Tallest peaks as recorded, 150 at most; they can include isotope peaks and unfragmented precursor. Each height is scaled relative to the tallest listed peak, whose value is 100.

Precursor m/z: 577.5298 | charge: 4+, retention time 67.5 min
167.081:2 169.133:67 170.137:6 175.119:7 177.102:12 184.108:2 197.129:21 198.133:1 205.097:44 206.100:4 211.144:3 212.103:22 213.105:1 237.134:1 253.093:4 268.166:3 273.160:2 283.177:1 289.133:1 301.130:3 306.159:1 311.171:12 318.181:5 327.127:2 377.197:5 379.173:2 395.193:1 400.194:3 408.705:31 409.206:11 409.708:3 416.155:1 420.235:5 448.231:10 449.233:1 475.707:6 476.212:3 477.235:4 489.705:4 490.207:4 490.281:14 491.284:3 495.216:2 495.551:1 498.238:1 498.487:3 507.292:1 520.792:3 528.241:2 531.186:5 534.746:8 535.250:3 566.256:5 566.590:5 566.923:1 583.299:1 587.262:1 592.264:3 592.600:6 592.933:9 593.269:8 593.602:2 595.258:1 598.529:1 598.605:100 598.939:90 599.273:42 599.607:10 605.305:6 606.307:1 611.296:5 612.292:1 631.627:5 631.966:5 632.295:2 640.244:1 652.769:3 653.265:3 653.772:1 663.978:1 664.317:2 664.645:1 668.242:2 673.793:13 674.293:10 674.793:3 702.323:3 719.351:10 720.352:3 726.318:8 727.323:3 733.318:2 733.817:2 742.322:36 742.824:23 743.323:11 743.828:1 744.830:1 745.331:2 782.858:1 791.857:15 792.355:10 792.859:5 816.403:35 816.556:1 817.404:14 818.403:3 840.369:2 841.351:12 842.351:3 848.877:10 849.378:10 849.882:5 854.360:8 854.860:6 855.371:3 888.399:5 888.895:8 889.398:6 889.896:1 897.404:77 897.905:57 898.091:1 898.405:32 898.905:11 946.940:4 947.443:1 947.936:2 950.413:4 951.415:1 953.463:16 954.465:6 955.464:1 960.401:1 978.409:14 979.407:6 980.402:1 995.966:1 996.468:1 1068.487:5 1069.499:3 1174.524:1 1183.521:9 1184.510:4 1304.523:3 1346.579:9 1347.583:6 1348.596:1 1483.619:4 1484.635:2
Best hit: FGLPVPNVHYDDHPNDIAMR, 0.99
PTMs: none
Precursor error: -0.1 ppm
Matched intensity: 87%
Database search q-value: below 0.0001
From protein: Glucose-methanol-choline oxidoreductase (Pden_4710, A1BB77)
Location: 410-429
Species: Paracoccus denitrificans
Annotation:
169.133: int. PV-CO
170.137: int. PV-CO 13C
175.119: y1+
177.102: a2+
184.108: int. PN-CO
197.129: int. PV
198.133: int. PV 13C
205.097: b2+
206.100: b2+ 13C
211.144: int. LP
212.103: int. PN
213.105: int. PN 13C
237.134: int. VH
253.093: int. DH
268.166: int. GLP
289.133: y2-NH3+
301.130: int. HY
306.159: y2+
311.171: int. VPN
318.181: b3+
327.127: int. PND
377.197: y3+
400.194: y7-NH3++
408.705: y7++
409.206: y7++ 13C
409.708: y7++ 13C2
416.155: int. HYD
448.231: int. PNVH
449.233: int. PNVH 13C
477.235: y8++
490.281: y4+
491.284: y4+ 13C
495.216: y12+++
495.551: y12+++ 13C
498.238: y17++++
507.292: int. PVPNV
528.241: y13+++
531.186: int. HYDD
534.746: y9++
535.250: y9++ 13C
566.256: y14+++
566.590: y14+++ 13C
566.923: y14+++ 13C2
592.264: y10++
598.605: y15+++
598.939: y15+++ 13C
599.273: y15+++ 13C2
599.607: y15+++ 13C3
605.305: y5+
606.307: y5+ 13C
611.296: int. PNVHY
631.627: y16+++
631.966: y16+++ 13C
632.295: y16+++ 13C2
663.978: y17+++
664.317: y17+++ 13C
673.793: y11++
674.293: y11++ 13C
674.793: y11++ 13C2
702.323: y6-NH3+
719.351: y6+
720.352: y6+ 13C
726.318: int. PNVHYD
727.323: int. PNVHYD 13C
733.318: y12-H2O++
733.817: y12-H2O++ 13C
742.322: y12++
742.824: y12++ 13C
743.323: y12++ 13C2
743.828: y12++ 13C3
782.858: y13-H2O++
791.857: y13++
792.355: y13++ 13C
792.859: y13++ 13C2
816.403: y7+
817.404: y7+ 13C
818.403: y7+ 13C2
840.369: y14-NH3++
848.877: y14++
849.378: y14++ 13C
849.882: y14++ 13C2
888.399: y15-H2O++
888.895: y15-NH3++
889.398: y15-NH3++ 13C
889.896: y15-NH3++ 13C2
897.404: y15++
897.905: y15++ 13C
898.405: y15++ 13C2
898.905: y15++ 13C3
946.940: y16++
947.443: y16++ 13C
953.463: y8+
954.465: y8+ 13C
955.464: y8+ 13C2
1068.487: y9+
1069.499: y9+ 13C
1183.521: y10+
1346.579: y11+
1347.583: y11+ 13C
1348.596: y11+ 13C2

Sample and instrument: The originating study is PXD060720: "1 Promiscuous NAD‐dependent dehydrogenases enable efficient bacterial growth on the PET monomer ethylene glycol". Taxon: Paracoccus denitrificans SD1. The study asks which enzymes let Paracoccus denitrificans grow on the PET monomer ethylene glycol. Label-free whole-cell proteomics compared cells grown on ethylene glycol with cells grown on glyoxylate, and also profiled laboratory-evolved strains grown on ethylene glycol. Recorded for this sample: material: cells. Enzyme: trypsin. Spectra were recorded on Orbitrap Exploris 480 using HCD fragmentation.